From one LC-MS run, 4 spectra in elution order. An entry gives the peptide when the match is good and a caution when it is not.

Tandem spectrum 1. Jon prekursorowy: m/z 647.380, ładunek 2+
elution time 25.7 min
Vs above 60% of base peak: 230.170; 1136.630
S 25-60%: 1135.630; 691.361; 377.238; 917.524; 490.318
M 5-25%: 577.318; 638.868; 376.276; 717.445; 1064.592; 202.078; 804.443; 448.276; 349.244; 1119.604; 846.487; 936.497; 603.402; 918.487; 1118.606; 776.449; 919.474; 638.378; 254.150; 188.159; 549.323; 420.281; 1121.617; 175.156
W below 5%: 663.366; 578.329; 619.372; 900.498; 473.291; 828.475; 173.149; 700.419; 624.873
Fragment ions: y1 at 376.276, y2 at 490.318, y3 at 603.402, y4 at 717.445, y5 at 846.487, y6 at 917.524, b1 at 377.238, b2 at 448.276, b3 at 577.318, b4 at 691.361, b5 at 804.443, b6 at 918.487, y2-NH3 at 473.291, y4-NH3 at 700.419, y5-H2O at 828.475, y6-NH3 at 900.498, a1 at 349.244, a2 at 420.281, a3 at 549.323, a4 at 663.366, a5 at 776.449, prec-H2O++ at 638.378, prec-NH3++ at 638.868, cleaved tag at 230.170
Call: [TMT6plex]-FAENINK[TMT6plex]
Match confidence: probable, 95%
Monoisotopic mass: 1292.7494 Da

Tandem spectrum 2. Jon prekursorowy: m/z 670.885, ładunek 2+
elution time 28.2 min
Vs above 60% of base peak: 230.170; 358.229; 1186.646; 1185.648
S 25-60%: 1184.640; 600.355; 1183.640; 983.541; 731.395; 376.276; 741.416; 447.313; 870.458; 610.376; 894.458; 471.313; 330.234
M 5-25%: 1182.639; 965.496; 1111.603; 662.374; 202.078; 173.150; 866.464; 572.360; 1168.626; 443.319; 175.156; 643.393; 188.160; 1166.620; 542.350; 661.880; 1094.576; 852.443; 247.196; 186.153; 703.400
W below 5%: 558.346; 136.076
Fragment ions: y1 at 376.276, y2 at 447.313, y3 at 610.376, y4 at 741.416, y5 at 870.458, y6 at 983.541, b1 at 358.229, b2 at 471.313, b3 at 600.355, b4 at 731.395, b5 at 894.458, b6 at 965.496, y5-H2O at 852.443, a1 at 330.234, a2 at 443.319, a3 at 572.360, a4 at 703.400, a5 at 866.464, prec-H2O++ at 661.880, prec-NH3++ at 662.374, Y immonium at 136.076, cleaved tag at 230.170
Call: [TMT6plex]-QLEMYAK[TMT6plex]
Match confidence: probable, 95%
Monoisotopic mass: 1339.7576 Da

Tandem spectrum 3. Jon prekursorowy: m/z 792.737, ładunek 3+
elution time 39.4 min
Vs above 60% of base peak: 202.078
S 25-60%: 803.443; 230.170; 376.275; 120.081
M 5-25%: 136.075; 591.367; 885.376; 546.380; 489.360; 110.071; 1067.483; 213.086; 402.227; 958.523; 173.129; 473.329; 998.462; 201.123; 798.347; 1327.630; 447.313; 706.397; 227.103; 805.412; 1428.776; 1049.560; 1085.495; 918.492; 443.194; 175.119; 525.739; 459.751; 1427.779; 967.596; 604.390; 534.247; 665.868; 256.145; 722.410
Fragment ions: y1 at 376.275, y2 at 447.313, y8 at 1049.560, b5 at 805.412, b6 at 918.492, b9 at 1327.630, F immonium at 120.081, cleaved tag at 230.170
Call: [TMT6plex]-VQNSM[Oxidation]IMFMGLTSEDAK[TMT6plex]
Match confidence: uncertain, 60%

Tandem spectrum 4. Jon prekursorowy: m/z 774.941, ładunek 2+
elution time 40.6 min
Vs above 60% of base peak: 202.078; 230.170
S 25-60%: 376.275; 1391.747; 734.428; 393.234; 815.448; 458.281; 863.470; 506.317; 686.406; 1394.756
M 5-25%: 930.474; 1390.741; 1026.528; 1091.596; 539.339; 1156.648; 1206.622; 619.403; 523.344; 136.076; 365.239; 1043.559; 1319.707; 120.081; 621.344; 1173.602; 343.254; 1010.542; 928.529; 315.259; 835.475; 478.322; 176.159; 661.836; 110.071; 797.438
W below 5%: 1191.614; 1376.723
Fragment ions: y1 at 376.275, y2 at 523.344, y3 at 686.406, y4 at 815.448, y5 at 928.529, y6 at 1091.596, b2 at 458.281, b3 at 621.344, b4 at 734.428, b5 at 863.470, b6 at 1026.528, b7 at 1173.602, y2-NH3 at 506.317, y4-H2O at 797.438, a5 at 835.475, F immonium at 120.081, Y immonium at 136.076, cleaved tag at 230.170
Call: [TMT6plex]-DLYIEYFK[TMT6plex]
Match confidence: favoured, 75%
Lower-ranked matches: [TMT6plex]-LDYIEYFK[TMT6plex] [outside chance, 20%]
The order of two neighbouring residues is in doubt.

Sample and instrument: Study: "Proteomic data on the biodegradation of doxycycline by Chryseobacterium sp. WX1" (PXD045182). Species of origin: Chryseobacterium sp. P567. Conditions of this sample: strain: WX1; material: cells; time: 24 h; medium: doxycycline degradation medium. The digesting enzyme was trypsin. Recorded with HCD fragmentation (instrument: Orbitrap Exploris 480).